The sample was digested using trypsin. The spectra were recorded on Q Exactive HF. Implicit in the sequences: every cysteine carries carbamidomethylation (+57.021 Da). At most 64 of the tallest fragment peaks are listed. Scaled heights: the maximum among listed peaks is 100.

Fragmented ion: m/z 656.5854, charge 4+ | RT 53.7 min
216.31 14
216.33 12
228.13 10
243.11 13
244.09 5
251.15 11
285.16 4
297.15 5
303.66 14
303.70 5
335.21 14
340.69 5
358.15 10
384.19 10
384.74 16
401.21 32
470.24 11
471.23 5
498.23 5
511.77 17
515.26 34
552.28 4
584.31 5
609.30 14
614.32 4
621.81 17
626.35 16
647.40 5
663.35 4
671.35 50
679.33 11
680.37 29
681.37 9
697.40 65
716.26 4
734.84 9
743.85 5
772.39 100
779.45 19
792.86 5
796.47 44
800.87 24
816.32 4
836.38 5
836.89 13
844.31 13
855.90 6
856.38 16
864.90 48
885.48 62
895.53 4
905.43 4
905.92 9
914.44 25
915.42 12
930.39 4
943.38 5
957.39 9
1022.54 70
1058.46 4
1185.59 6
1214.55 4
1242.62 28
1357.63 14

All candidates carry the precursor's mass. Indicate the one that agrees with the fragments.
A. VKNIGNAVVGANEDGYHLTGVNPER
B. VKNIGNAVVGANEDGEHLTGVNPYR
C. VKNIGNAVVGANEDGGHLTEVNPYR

Answer: A, VKNIGNAVVGANEDGYHLTGVNPER.

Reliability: 99%
Assignments: 228.13 = internal NI; 243.11 = internal GNA; 244.09 = internal NE; 251.15 = internal HL; 285.16 = internal NIG; 340.69 = b7-NH3++; 358.15 = internal GYH; 384.19 = y3-NH3; 401.21 = y3; 498.23 = y4-NH3; 511.77 = y9++; 515.26 = y4; 614.32 = y5; 621.81 = y11++; 671.35 = y6; 679.33 = y12++; 680.37 = b7-NH3; 697.40 = b7; 734.84 = y13-H2O++; 743.85 = y13++; 772.39 = y7; 779.45 = b8-NH3; 796.47 = b8; 800.87 = y14++; 836.38 = y15++; 856.38 = y16-NH3++; 864.90 = y16++; 885.48 = y8; 895.53 = b9; 905.43 = y17-H2O++; 905.92 = y17-NH3++; 914.44 = y17++; 1022.54 = y9; 1185.59 = y10; 1242.62 = y11; 1357.63 = y12